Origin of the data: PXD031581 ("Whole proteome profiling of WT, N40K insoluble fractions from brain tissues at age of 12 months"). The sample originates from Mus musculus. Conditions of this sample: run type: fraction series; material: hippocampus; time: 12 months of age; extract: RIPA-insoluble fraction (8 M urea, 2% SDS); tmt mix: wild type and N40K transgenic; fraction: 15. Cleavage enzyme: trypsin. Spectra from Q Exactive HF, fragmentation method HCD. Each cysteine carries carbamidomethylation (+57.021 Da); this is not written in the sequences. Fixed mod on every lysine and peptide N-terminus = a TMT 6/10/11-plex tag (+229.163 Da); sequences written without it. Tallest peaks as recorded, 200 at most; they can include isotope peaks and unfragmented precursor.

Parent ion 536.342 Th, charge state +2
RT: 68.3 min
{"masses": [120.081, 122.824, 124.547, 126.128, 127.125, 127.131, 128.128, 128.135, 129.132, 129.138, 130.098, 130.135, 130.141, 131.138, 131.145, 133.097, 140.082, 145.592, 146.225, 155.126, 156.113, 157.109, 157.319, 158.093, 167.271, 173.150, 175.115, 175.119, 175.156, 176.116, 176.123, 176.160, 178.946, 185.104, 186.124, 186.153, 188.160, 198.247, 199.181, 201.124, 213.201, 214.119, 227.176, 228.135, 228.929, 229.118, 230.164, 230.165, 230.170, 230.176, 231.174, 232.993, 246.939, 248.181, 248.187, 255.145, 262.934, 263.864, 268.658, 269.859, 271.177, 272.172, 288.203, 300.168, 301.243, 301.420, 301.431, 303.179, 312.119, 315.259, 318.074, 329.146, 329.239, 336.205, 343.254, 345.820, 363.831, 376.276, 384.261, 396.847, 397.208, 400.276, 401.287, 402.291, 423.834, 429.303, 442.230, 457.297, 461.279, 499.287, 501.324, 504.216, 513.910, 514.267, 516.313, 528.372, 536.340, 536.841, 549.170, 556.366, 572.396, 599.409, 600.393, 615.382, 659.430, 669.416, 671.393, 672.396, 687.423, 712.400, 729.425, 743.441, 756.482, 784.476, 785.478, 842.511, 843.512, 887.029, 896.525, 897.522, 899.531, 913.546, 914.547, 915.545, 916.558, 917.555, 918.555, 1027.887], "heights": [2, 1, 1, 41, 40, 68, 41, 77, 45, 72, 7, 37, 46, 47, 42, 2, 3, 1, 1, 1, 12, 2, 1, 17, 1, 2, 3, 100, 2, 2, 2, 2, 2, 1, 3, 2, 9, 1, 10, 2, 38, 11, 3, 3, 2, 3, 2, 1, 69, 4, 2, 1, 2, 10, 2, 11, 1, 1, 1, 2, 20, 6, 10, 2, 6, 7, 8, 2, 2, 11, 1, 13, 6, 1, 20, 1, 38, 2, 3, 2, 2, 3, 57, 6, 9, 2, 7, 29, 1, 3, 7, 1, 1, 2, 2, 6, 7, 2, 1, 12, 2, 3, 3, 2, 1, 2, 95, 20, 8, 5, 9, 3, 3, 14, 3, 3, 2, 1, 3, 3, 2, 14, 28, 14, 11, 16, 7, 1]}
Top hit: LNVDIIR
ID confidence: 99%
Molecular formula: C45[13C]4H87N12[15N]O13; Calculated mass: 1070.6651 Da; Matched intensity: 75%; Protein: Synaptotagmin-17 (Syt17, Q920M7); Location: 334-340; Organism: Mus musculus; Measured neutral mass: 1070.669 Da
Peaks accounted for: 175.12 = y1, 288.20 = y2, 401.29 = y3, 516.31 = y4, 615.38 = y5, 729.43 = y6, 343.25 = b1, 457.30 = b2, 556.37 = b3, 671.39 = b4, 784.48 = b5, 157.11 = y1-H2O, 158.09 = y1-NH3, 271.18 = y2-NH3, 384.26 = y3-NH3, 499.29 = y4-NH3, 712.40 = y6-NH3, 315.26 = a1, 429.30 = a2, 528.37 = a3, 756.48 = a5, 536.34 = p 2+, 186.12 = internal NV-CO, 199.18 = internal II-CO, 201.12 = internal DI-CO, 214.12 = internal NV, 227.18 = internal II, 229.12 = internal DI, 329.15 = internal NVD, 442.23 = internal NVDI, 230.17 = intact tag, 126.13 = reporter ion, 127.13 = reporter ion, 127.13 = reporter ion, 128.13 = reporter ion, 128.14 = reporter ion, 129.13 = reporter ion, 129.14 = reporter ion, 130.14 = reporter ion, 130.14 = reporter ion, 131.14 = reporter ion, 131.15 = reporter ion, 176.12 = y1 isotope, 231.17 = intact tag isotope, 402.29 = y3 isotope, 536.84 = p 2+ isotope, 672.40 = b4 isotope, 785.48 = b5 isotope